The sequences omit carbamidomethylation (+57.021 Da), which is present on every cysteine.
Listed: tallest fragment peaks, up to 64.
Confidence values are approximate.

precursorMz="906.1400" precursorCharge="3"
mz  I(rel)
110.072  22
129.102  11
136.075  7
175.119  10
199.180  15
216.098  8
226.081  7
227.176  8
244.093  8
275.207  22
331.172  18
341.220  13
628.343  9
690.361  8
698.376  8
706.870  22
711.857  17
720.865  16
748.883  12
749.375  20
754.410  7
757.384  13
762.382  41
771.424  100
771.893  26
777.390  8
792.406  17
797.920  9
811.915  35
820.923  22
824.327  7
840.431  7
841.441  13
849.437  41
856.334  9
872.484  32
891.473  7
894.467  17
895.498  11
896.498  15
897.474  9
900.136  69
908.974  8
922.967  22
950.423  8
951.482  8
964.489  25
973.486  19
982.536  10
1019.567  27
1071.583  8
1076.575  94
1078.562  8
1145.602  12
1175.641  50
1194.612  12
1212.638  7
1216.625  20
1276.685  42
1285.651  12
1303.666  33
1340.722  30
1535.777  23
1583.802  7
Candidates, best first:
* SSRPISPGLSYASHTVGFTPPTSLTR (0.99)
Molecular formula: C120H190N34O38
Calculated monoisotopic mass: 2715.3980 Da
Error: +0.1 ppm
Share of listed intensity explained: 56%
Backbone bonds with an ion: 14 of 25
Protein's organism: Homo sapiens
Measured neutral mass: 2715.398 Da
Order not fixed by the main ion series: S1-R3, P4-S6, P7-L9, P20-T25
Annotated peaks:
m/z 110.072: Imm-H
m/z 136.075: Imm-Y
m/z 175.119: y_1
m/z 331.172: b_3
m/z 628.343: b_6
m/z 698.376: y_13-H2O²⁺
m/z 711.857: b_14-H2O²⁺
m/z 720.865: b_14²⁺
m/z 754.410: y_7-NH3
m/z 762.382: b_15-H2O²⁺
m/z 811.915: b_16-H2O²⁺
m/z 820.923: b_16²⁺
m/z 840.431: b_17-H2O²⁺
m/z 849.437: b_17²⁺
m/z 872.484: y_8
m/z 895.498: b_9
m/z 900.136: precursor-H2O³⁺
m/z 922.967: b_18²⁺
m/z 964.489: b_19-H2O²⁺
m/z 973.486: b_19²⁺
m/z 982.536: b_10
m/z 1076.575: y_10
m/z 1145.602: b_11
m/z 1175.641: y_11
m/z 1216.625: b_12
m/z 1276.685: y_12
m/z 1285.651: b_13-H2O
m/z 1303.666: b_13

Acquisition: The sample material stems from Homo sapiens. The peptide ions were fragmented by HCD.